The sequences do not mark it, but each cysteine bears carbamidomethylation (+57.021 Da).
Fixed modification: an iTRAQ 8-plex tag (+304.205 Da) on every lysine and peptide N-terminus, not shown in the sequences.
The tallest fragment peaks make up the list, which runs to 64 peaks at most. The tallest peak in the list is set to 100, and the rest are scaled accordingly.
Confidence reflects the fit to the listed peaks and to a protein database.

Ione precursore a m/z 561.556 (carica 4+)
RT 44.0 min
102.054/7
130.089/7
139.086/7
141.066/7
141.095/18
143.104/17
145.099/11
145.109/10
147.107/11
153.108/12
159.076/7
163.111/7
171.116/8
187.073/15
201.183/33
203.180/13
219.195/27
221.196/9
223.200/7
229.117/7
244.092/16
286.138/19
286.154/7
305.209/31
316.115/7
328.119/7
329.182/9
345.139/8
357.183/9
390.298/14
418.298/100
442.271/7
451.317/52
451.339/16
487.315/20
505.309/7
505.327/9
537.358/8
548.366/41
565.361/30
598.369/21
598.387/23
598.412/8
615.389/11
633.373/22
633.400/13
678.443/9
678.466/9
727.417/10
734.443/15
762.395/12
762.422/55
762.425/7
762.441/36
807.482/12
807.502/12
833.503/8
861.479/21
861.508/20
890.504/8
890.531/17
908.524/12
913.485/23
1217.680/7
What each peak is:
y1 +K: 451.317
y2 +F: 598.387
y3 +E: 727.417
y5 +GE: 913.485
b1 +I: 418.298
b2 +S: 505.327
b3 +Q: 633.400
b4 +E: 762.425
b5 +V: 861.508
b9: 1217.680
y13-NH3 2+: 861.479
b2-H2O: 487.315
b3-H2O: 615.389
a1: 390.298
a4: 734.443
a5: 833.503
int(GDA): 244.092
int(LGD): 286.138
int(GEE): 316.115
int(SQE): 345.139
imm(E): 102.054
tag ion: 305.209
Leading candidate: ISQEVLGDALGEEFK
Confidence in the match: high, 99%
Molecular formula: C86[13C]14H163N23[15N]2O32
Calculated monoisotopic mass: 2242.2306 Da
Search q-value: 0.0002
Measured neutral mass: 2242.195 Da
Residues the ladder does not order: L6-A9, G11-E12

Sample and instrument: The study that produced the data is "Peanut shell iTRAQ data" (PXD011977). The biological material was derived from Arachis hypogaea. Digestion of the proteins employed trypsin. What were the spectra measured on? TripleTOF 5600.